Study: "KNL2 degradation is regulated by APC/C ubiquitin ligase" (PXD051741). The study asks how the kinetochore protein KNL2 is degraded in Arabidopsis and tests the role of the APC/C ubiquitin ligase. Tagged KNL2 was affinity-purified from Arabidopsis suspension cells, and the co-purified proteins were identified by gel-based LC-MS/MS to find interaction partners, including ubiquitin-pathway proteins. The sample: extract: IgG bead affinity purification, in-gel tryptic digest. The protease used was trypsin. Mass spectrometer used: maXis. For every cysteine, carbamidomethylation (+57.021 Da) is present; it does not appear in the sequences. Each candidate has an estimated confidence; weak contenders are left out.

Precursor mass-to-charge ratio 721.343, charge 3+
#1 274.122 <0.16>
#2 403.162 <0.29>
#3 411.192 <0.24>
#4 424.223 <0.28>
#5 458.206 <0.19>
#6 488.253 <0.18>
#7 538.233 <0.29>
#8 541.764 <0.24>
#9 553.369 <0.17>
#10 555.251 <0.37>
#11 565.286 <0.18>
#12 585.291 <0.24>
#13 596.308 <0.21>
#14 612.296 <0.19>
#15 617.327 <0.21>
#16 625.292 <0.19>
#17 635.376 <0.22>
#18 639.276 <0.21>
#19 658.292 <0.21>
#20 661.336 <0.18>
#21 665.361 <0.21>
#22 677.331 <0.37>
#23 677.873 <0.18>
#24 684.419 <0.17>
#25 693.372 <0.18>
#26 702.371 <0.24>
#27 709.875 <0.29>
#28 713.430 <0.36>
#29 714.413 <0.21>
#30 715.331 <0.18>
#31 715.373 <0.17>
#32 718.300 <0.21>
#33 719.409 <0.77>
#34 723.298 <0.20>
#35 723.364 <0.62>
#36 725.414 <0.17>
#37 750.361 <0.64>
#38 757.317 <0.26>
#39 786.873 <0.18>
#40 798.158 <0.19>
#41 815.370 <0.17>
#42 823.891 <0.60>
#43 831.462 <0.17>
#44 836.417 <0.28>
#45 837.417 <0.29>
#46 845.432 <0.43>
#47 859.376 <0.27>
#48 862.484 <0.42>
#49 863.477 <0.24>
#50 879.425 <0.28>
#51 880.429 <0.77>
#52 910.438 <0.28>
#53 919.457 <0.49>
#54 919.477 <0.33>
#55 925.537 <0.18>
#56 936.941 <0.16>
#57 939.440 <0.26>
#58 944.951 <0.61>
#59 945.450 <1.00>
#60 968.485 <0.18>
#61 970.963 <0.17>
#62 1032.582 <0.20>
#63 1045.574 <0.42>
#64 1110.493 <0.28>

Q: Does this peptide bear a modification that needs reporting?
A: The answer is no.

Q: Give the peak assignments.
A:
  424.223 y3 +YNK
  910.438 y7
  1110.493 y9 +AE
  612.296 y10++ +I
  750.361 y12++ +FE
  823.891 y13++ +F
  880.429 y14++ +L
  944.951 y15++ +E
  274.122 b2 +CL
  403.162 b3 +E
  939.440 b7
  815.370 y13-NH3++
  715.331 prec-H2O+++
  945.450 y15++ 13C

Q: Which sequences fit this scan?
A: CLELFFEIAENKEDYNK
Assignment confidence: 0.99

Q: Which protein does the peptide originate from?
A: Heat shock protein 90-2 (HSP90-2, P55737), residues 391 to 407 (other genes whose proteins hold it: 9).

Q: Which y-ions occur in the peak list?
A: y3, y7, y9, y10, y12, y13, y14 and y15.